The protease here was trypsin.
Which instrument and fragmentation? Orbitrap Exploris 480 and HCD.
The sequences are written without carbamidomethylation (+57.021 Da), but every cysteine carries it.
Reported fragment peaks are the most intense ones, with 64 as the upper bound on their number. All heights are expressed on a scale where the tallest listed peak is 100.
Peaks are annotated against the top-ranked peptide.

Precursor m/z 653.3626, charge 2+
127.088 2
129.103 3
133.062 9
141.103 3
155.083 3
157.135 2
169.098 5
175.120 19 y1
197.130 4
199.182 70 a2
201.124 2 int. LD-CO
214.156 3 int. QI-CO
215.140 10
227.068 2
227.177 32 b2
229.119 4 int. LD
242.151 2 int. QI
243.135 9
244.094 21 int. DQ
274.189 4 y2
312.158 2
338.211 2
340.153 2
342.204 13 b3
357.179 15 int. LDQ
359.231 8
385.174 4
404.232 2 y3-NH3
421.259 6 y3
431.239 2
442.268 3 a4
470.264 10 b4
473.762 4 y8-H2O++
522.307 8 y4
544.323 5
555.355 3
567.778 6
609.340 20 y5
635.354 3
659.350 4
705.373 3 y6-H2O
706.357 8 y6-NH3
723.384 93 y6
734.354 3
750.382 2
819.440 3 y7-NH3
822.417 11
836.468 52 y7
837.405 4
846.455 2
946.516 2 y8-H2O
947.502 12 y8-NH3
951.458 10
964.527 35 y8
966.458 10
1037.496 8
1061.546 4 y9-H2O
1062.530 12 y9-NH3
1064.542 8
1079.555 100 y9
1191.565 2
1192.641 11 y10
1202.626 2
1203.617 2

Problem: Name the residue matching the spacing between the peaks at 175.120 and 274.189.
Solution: Subtraction gives 99.069, which matches the residue mass of valine (V) (99.068).

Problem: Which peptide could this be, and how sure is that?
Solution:
1. LLDQINSTFVR (very high)

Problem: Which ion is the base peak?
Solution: The ion y9 accounts for m/z 1079.555: the last 9 residues (DQINSTFVR), charge 1+.